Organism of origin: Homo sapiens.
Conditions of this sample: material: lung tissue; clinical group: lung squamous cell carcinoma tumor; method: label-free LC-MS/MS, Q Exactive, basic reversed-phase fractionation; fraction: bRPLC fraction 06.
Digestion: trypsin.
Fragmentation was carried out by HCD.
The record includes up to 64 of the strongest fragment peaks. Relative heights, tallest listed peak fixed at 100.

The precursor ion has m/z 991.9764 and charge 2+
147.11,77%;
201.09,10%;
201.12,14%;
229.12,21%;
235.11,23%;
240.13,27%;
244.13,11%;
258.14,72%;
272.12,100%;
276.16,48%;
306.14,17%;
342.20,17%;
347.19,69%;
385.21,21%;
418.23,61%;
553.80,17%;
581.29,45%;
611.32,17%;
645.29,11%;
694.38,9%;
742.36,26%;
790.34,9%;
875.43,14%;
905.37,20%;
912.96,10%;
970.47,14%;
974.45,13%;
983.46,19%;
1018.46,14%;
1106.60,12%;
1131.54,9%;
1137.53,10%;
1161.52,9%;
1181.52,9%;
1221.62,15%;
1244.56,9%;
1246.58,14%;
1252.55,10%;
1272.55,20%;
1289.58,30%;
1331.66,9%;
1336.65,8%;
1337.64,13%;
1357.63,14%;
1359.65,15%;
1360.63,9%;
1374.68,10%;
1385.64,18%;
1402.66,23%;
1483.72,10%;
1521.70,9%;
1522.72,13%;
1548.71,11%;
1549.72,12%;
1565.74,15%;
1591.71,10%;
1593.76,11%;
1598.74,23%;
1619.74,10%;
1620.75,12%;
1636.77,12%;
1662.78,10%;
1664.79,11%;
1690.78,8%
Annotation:
b2: 272.12
y1: 147.11
y2-H2O: 258.14
y3: 347.19
y4: 418.23
y2: 276.16
y5: 581.29
b10: 1289.58
y12 2+: 742.36
YA internal: 235.11
b11: 1402.66
y13: 1598.74
b3: 385.21
ID internal: 229.12
b10-NH3: 1272.55
prec-NH3 2+: 983.46
b11-NH3: 1385.64
y9 2+: 553.80
YAA internal: 306.14
y10 2+: 611.32
LID internal: 342.20
y10: 1221.62
ID-CO internal: 201.12
y11 isotope: 1337.64
b12-NH3 isotope: 1549.72
y9: 1106.60
b13: 1636.77
b13-NH3 isotope: 1620.75
b12-NH3: 1548.71
a2: 244.13
b10 2+: 645.29
b13-NH3: 1619.74
AE internal: 201.09
y15 2+: 912.96
y12: 1483.72
y6: 694.38
b9: 1161.52
y11: 1336.65
b14-NH3: 1690.78
Proposed sequence: [Carbamyl]-DLIDFDDRQQIYAAEK - confident, 99%
Mods: carbamylation on the N-terminus
Mass error: +0.1 ppm
Explained intensity: 76%
Taxon: Homo sapiens
Observed mass: 1981.938 Da